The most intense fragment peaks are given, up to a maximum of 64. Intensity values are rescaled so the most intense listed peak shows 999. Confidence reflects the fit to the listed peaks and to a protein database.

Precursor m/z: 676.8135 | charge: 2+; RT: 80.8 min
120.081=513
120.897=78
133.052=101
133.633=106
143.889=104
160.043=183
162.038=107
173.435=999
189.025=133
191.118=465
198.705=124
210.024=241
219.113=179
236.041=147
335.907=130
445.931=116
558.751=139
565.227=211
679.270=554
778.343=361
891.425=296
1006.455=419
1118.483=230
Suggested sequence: AFQDLVNC(+57.02)EEK (prob. 99%)
Calculated mass: 1351.6078 Da
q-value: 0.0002
Organism: Mus musculus
Neutral mass: 1351.612 Da
Order not shown by the fragments: A1-F2, C8-K11
What each peak is:
ion	m/z
F immonium	120.081
a2	191.118
b2	219.113
y9-H2O++	558.751
y4	565.227
y5	679.270
y6	778.343
y7	891.425
y8	1006.455

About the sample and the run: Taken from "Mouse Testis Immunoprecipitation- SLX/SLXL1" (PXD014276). Sample organism: Mus musculus. Digestion enzyme: trypsin. Method used for fragmentation: HCD.